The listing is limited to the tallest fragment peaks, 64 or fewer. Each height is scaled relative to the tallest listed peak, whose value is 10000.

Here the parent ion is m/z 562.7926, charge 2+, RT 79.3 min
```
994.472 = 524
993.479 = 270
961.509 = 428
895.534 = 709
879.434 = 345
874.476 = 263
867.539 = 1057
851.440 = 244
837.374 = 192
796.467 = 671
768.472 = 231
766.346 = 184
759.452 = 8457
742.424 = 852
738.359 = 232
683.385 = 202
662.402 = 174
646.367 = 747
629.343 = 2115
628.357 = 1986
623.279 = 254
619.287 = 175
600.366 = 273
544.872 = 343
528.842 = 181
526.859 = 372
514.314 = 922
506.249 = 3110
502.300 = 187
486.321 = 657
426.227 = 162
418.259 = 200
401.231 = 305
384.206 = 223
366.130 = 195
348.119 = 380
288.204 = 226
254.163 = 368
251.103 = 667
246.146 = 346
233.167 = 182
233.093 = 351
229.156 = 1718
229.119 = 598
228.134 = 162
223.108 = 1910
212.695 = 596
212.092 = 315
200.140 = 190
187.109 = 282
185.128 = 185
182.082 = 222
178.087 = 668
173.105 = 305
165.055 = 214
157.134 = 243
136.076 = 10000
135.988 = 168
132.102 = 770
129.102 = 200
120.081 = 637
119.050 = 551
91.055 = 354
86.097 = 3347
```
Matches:
* YSDPRFLNL | 99%
Modifications: none
Monoisotopic mass: 1123.5662 Da
Precursor error: +3.9 ppm
Explained intensity: 64%
Backbone bonds with an ion: 8 of 8
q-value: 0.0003
From protein: Mitotic checkpoint serine/threonine-protein kinase BUB1 beta (BUB1B, O60566)
Position in protein: 116-124
Organism: Homo sapiens
Observed mass: 1123.571 Da
Residues the ladder does not order: none
Labelled peaks:
L/I immonium 86.097
F immonium 120.081
y(1)+ 132.102
Y immonium 136.076
a(2)+ 223.108
y(2)-H2O+ 228.134
y(2)-NH3+ 229.119
b(2)-H2O+ 233.093
y(2)+ 246.146
b(2)+ 251.103
internal-PR 254.163
b(3)-H2O+ 348.119
b(3)+ 366.130
internal-PRF 401.231
internal-PRFL 514.314
b(5)+ 619.287
internal-PRFLN 628.357
y(5)+ 662.402
a(6)+ 738.359
y(6)-NH3+ 742.424
y(6)+ 759.452
b(6)+ 766.346
a(7)+ 851.440
y(7)+ 874.476
b(7)+ 879.434
y(8)+ 961.509
b(8)+ 993.479

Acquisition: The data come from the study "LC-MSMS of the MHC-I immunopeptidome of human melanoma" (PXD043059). The sample was taken from Homo sapiens. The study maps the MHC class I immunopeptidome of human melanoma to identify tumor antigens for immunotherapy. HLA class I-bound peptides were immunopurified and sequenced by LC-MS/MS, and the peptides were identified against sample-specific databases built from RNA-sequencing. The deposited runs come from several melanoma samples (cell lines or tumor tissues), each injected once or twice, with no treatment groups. Sample details: extract: MHC class I immunoprecipitated peptides. Protease treatment was omitted before the peptides were measured. The instrument in this experiment was orbitrap.